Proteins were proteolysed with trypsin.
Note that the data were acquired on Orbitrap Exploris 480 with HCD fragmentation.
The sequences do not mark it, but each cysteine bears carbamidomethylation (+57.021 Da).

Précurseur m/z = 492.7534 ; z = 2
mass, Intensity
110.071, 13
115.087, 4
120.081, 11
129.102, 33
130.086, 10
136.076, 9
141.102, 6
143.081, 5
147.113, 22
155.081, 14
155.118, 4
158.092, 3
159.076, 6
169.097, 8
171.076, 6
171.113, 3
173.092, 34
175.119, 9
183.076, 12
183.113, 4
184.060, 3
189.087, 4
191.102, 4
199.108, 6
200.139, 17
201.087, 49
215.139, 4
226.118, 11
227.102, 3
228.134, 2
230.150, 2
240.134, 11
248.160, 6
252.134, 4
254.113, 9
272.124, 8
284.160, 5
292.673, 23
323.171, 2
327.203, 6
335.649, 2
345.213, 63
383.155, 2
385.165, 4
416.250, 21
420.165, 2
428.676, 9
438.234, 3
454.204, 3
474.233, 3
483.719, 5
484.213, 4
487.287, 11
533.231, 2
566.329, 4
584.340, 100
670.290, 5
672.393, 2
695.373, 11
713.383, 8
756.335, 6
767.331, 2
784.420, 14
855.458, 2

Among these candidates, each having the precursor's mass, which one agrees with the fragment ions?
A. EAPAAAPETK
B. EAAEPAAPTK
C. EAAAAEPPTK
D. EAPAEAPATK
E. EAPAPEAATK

B, namely EAAEPAAPTK. b and y ions with a match: 5 for A, 12 for B, 8 for C, 7 for D and 5 for E.

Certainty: confident, 99%
Peak labels: y1 at 147.113, y2 at 248.160, y3 at 345.213, y4 at 416.250, y5 at 487.287, y6 at 584.340, y6(2+) at 292.673, y7 at 713.383, y8 at 784.420, y9 at 855.458, b2 at 201.087, b3 at 272.124, y1-H2O at 129.102, y1-NH3 at 130.086, y2-H2O at 230.150, y3-H2O at 327.203, y6-H2O at 566.329, y6-NH3(2+) at 284.160, y7-H2O at 695.373, b2-H2O at 183.076, b3-H2O at 254.113, b4-H2O at 383.155, a2 at 173.092, AA-CO internal at 115.087, PA-CO internal at 141.102, AA internal at 143.081, PA internal at 169.097, PT-CO internal at 171.113, PT internal at 199.108, EP internal at 227.102, PAA internal at 240.134, PAAPT internal at 438.234